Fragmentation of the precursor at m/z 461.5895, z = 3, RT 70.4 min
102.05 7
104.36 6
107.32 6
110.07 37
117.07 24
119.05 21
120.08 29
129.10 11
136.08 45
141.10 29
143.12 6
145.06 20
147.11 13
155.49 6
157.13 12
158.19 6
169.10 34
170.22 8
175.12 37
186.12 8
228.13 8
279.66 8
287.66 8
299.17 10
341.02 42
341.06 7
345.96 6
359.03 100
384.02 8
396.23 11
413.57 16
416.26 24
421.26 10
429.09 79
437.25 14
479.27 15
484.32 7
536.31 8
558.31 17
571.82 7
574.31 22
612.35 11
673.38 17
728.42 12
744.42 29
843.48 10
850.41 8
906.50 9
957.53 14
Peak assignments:
| m/z | ion |
|---|---|
| 175.12 | y1 +R |
| 421.26 | y3 +VF |
| 574.31 | y4 +H(ox) |
| 287.66 | y4++ |
| 673.38 | y5 +V |
| 744.42 | y6 +A |
| 843.48 | y7 +V |
| 957.53 | y8 +N |
| 479.27 | y8++ |
| 413.57 | y11+++ +PAI |
| 145.06 | b2 +GS |
| 117.07 | a2 |
| 396.23 | int(PAIN) |
| 110.07 | immonium H |
| 120.08 | immonium F |
Putative IDs:
1. GSPAINVAVH(ox)VFR - 70%
Precursor neutral mass: 1381.747 Da

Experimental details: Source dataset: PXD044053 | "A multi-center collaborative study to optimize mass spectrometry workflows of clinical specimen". Sample from Homo sapiens. The proteins underwent trypsin digestion. The peptide ions were fragmented by HCD.